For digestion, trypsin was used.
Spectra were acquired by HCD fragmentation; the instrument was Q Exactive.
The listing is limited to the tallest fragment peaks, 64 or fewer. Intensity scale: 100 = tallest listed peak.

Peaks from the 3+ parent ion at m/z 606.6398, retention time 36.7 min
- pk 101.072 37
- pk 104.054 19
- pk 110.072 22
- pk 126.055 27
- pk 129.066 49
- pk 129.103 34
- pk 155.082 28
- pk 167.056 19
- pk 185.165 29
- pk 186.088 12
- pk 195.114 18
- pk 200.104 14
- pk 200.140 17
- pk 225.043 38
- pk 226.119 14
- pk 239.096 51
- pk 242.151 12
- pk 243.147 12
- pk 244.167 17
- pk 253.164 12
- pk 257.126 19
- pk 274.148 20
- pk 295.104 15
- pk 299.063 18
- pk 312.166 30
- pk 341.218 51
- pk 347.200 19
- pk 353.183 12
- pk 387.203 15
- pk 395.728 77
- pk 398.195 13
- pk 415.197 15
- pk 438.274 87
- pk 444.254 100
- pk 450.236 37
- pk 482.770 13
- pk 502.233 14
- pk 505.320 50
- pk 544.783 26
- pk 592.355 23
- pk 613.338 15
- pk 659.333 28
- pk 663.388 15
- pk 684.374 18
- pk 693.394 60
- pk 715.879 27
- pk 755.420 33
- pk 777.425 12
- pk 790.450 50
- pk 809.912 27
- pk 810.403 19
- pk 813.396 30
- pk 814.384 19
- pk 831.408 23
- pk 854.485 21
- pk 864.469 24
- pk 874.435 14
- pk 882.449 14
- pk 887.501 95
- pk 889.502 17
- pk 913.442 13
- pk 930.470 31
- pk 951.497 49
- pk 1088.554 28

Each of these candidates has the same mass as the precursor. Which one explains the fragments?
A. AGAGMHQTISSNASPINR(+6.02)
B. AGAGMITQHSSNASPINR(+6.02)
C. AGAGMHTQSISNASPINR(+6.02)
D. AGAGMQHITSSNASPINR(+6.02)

B: AGAGMITQHSSNASPINR(+6.02). Matches among the b and y ions: 12 for A, 15 for B, 11 for C and 12 for D.

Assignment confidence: very high, 99%
Peak assignments: 505.32 = y4; 253.16 = y4++; 592.36 = y5; 663.39 = y6; 777.43 = y7; 864.47 = y8; 951.50 = y9; 1088.55 = y10; 544.78 = y10++; 659.33 = y12++; 715.88 = y13++; 809.91 = y15++; 129.07 = b2; 200.10 = b3; 257.13 = b4; 101.07 = a2; 186.09 = internal GAG; 104.05 = immonium M; 110.07 = immonium H